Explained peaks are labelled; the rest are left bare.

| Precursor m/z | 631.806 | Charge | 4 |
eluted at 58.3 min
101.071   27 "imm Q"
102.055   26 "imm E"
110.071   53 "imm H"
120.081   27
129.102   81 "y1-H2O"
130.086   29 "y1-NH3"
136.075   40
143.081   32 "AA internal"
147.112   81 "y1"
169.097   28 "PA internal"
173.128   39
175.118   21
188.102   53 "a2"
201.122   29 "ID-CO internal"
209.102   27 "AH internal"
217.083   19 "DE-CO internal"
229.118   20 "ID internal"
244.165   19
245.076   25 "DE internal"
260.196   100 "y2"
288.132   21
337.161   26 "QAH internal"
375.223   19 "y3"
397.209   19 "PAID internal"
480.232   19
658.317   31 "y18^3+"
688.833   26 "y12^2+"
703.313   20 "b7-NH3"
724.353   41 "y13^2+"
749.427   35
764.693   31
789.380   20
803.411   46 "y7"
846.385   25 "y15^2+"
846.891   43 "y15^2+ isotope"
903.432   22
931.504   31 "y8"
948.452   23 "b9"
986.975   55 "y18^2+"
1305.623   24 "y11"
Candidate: NTQAHPAIDEAAENMKDAIEDLK
Confidence: secure, 99%
PTMs: none
Calculated mass: 2523.1911 Da
Explained intensity: 78%
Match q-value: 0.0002
Precursor neutral mass: 2523.195 Da
Order not fixed by the main ion series: N1-H5, P6-I8, E13-M15, D17-E20

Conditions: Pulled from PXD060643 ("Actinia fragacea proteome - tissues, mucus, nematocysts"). The sample is from Actinia fragacea. Sample details: extract: SDT buffer protein extract, trypsin digest. The protein sample was treated with trypsin for digestion. Instrument: Q Exactive HF.